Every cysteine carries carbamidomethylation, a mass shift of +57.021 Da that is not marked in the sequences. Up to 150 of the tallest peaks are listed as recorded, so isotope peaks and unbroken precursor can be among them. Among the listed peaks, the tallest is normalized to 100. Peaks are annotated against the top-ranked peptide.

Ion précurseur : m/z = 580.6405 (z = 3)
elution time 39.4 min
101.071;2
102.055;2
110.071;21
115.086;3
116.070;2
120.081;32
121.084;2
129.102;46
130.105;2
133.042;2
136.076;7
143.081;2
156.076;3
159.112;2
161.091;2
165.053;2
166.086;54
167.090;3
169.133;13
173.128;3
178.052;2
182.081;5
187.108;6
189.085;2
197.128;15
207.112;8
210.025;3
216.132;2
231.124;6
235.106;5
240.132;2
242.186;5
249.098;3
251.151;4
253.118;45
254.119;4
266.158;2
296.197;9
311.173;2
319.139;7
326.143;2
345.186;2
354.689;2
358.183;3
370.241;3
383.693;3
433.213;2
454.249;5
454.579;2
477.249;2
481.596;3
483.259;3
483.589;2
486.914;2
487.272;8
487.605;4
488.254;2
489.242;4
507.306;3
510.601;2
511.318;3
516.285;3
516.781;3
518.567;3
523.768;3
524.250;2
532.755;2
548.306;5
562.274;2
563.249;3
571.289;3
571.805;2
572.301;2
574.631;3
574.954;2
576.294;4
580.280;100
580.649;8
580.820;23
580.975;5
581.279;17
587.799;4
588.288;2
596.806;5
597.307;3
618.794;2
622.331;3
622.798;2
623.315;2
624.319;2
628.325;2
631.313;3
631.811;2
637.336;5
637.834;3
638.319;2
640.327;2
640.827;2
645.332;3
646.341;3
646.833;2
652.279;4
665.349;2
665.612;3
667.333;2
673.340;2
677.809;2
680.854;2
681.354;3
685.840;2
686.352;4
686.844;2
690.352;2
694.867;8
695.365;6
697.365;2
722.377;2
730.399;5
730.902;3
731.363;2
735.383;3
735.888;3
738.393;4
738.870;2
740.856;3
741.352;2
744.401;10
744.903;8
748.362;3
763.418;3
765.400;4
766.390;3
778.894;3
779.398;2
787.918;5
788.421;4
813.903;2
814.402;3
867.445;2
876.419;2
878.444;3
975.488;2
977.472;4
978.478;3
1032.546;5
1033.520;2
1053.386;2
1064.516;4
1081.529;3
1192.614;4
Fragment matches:
166.086  y1
253.118  y2
548.306  y5
763.418  y7
516.285  y10^2
685.840  y13^2
813.903  y15^2
242.186  b2
370.241  b3
507.306  b4
622.331  b5
766.390  b7
383.693  b7^2
977.472  b9
489.242  b9^2
1064.516  b10
532.755  b10^2
1192.614  b11
596.806  b11^2
645.332  b12^2
694.867  b13^2
744.401  b14^2
787.918  b15^2
235.106  y2-H2O
740.856  y14-H2O^2
748.362  b7-H2O
524.250  b10-NH3^2
587.799  b11-H2O^2
588.288  b11-NH3^2
686.352  b13-NH3^2
735.383  b14-H2O^2
735.888  b14-NH3^2
738.393  a7
574.631  prec-H2O^3
574.954  prec-NH3^3
159.112  internal-VS-CO
169.133  internal-PV-CO
187.108  internal-VS
197.128  internal-PV
216.132  internal-SK
296.197  internal-PVV
101.071  imm(Q)
110.071  imm(H)
120.081  imm(F)
121.084  imm(F) 13C
167.090  y1 13C
254.119  y2 13C
597.307  b11^2 13C
695.365  b13^2 13C
741.352  y14-H2O^2 13C
744.903  b14^2 13C
788.421  b15^2 13C
814.402  y15^2 13C
978.478  b9 13C
Candidate: LKQHN[Deamidated]SGPNSKPVVSF (70%); or LKQHNSGPN[Deamidated]SKPVVSF (25%)
Source protein: Succinate--CoA ligase [ADP/GDP-forming] subunit alpha, mitochondrial (SUCLG1, P53597)
Position in protein: 270-285
Protein's organism: Homo sapiens

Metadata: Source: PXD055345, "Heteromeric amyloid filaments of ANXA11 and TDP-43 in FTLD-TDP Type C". The sample under study is from Homo sapiens. The sample: material: prefrontal cortex, sarkosyl-insoluble filament extract; clinical group: FTLD-TDP type C; extract: sarkosyl-insoluble, chymotrypsin digest; fraction: 3. The proteins had been digested by chymotrypsin. Instrument used: Q Exactive Plus. Fragmentation used: HCD.